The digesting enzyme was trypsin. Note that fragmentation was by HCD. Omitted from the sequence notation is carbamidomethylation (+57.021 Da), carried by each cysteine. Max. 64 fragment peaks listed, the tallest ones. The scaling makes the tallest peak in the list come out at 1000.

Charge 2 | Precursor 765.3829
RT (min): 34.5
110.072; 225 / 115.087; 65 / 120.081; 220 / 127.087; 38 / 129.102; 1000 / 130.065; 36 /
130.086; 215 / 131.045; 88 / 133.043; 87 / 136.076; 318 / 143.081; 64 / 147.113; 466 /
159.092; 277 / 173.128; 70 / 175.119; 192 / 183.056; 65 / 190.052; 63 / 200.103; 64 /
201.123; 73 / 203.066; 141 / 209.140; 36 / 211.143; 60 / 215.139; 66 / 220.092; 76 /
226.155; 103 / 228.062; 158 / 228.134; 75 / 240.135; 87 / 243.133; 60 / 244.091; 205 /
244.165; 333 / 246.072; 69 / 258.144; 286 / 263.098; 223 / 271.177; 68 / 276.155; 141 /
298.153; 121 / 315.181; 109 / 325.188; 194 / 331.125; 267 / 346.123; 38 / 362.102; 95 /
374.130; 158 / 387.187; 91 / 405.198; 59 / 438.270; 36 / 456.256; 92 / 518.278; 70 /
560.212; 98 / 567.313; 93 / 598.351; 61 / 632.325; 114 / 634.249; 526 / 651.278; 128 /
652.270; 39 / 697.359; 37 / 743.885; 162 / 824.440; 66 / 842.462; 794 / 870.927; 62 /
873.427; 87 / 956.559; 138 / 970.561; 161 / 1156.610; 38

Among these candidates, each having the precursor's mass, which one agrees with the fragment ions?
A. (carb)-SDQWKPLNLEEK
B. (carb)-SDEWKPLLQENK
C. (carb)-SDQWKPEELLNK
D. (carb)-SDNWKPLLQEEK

Result: A, (carb)-SDQWKPLNLEEK. Matched b and y ions per candidate: 11 for A, 3 for B, 7 for C and 5 for D.

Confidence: very high
Peaks accounted for: 129.102: y1-H2O, 130.086: y1-NH3, 131.045: b1, 147.113: y1, 159.092: imm. W, 228.062: b2-H2O, 246.072: b2, 258.144: y2-H2O, 276.155: y2, 325.188: PLN internal, 374.130: b3, 387.187: y3-H2O, 405.198: y3, 438.270: PLNL internal, 518.278: y4, 560.212: b4, 567.313: PLNLE internal, 632.325: y5, 842.462: y7, 970.561: y8